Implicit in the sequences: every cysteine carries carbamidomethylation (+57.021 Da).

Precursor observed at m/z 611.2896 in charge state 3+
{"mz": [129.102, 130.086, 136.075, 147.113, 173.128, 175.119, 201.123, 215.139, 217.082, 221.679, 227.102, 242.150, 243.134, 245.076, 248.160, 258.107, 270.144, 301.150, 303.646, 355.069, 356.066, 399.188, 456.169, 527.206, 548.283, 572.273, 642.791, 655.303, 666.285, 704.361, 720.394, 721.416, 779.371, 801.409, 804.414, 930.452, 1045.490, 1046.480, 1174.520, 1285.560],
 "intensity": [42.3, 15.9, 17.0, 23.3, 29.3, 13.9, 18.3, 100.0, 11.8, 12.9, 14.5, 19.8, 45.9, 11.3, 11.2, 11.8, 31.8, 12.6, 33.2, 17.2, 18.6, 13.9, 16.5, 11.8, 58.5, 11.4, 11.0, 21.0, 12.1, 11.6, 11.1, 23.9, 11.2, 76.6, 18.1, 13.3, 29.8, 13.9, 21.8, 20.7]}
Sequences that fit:
- IESSLQEDEPENDAKK (0.90)
Explained intensity: 61% | Bonds covered: 6 of 15 | Species: Homo sapiens | Precursor neutral mass: 1830.847 Da
Ion assignments: y1 = 147.113 | y6 = 704.361 | y7 = 801.409 | y8 = 930.452 | y10 = 1174.520 | b2 = 243.134 | y1-H2O = 129.102 | y1-NH3 = 130.086 | y11-NH3 = 1285.560 | y11-H2O^2 = 642.791 | b4-H2O = 399.188 | a2 = 215.139 | internal SL-CO = 173.128 | internal SL = 201.123 | internal ES = 217.082 | internal EP = 227.102 | internal LQ = 242.150 | internal ED = 245.076 | internal QE = 258.107 | internal PEND = 456.169 | internal PENDA = 527.206 | internal PENDAK = 655.303

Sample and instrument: The study's record names Caenorhabditis elegans and Homo sapiens. Digest: trypsin. Instrument = Q Exactive HF; fragmentation = HCD.